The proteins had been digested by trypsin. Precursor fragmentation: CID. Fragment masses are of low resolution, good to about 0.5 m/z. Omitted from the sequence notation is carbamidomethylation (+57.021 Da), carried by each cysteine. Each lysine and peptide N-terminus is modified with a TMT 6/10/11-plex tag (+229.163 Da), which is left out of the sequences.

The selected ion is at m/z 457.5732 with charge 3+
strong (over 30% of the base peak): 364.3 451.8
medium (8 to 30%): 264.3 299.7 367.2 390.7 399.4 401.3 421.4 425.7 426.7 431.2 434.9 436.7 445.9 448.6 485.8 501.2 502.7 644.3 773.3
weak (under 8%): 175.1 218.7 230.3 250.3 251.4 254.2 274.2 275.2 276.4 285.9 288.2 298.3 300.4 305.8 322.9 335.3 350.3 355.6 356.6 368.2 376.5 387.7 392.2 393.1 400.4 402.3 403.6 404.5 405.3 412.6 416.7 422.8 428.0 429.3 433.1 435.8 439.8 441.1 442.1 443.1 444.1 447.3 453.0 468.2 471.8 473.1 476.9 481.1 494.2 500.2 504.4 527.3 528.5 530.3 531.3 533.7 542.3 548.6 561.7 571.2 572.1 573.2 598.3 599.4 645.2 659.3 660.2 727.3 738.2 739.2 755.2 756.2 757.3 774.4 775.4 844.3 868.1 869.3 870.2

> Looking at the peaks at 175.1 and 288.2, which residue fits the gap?
A difference of 113.1 is observed; it matches leucine or isoleucine (L/I), residue mass 113.1.

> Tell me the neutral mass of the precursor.
Evaluating 3 × (m/z − 1.00728) gives 1369.698 Da.

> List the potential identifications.
HCAENEILR
Confidence: confident, 99%

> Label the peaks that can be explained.
175.1: y1 | 264.3: b2^2+ | 288.2: y2 | 299.7: b3^2+ | 322.9: y5^2+ | 364.3: b4^2+ | 367.2: b1 | 368.2: b1 iso1 | 401.3: y3 | 402.3: y3 iso1 | 421.4: b5^2+ | 422.8: y7^2+ | 451.8: precursor-H2O^3+ | 485.8: b6^2+ | 502.7: y8^2+ | 527.3: b2 | 530.3: y4 | 531.3: y4 iso1 | 542.3: b7^2+ | 598.3: b3 | 599.4: b3 iso1 | 644.3: y5 | 645.2: y5 iso1 | 727.3: b4 | 773.3: y6 | 774.4: y6 iso1

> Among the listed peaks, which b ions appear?
b1, b2, b3, b4, b5, b6 and b7.

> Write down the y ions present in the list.
y1, y2, y3, y4, y5, y6, y7 and y8.